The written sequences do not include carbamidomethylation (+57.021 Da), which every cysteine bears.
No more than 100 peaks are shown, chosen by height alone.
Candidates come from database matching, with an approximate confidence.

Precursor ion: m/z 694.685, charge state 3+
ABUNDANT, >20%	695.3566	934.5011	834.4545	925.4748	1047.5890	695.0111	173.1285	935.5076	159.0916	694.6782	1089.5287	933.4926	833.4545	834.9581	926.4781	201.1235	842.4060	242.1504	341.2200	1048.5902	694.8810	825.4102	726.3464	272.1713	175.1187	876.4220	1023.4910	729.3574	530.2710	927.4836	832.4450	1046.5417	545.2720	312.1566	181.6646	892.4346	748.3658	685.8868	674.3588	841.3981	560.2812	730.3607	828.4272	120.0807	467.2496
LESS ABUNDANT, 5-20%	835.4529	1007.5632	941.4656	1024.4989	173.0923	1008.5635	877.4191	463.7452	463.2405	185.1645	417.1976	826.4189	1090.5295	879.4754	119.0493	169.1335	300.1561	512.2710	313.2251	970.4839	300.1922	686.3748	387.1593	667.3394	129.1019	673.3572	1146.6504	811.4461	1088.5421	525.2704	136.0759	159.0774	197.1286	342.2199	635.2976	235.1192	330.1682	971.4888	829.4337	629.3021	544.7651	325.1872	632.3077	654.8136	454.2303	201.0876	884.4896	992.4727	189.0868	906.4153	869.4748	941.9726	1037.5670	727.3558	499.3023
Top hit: SLVVSSEEDEPVTMYLRK - fairly high
Modifications: none
Elemental formula: C90H148N22O32S
Matched intensity: 10%
Cleavages seen: 5 of 17
From protein: DNA-directed RNA polymerase subunit alpha (rpoA, P9WGZ1)
Protein positions: 82-99
Stretches of unproven order: S1-L2, S5-E10, P11-V12, T13-K18
Labelled peaks: a2 173.1285, b2 201.1235, y14++ 842.4060, y8 1007.5632, y16++ 941.4656, y8 M+1 1008.5635, b3 300.1922, y1-H2O 129.1019, y6 811.4461, Imm-Y 136.0759, y16++ M+1 941.9726

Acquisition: Species: Mycobacterium tuberculosis H37Rv. Proteins were proteolysed with trypsin. Instrument = Orbitrap Eclipse.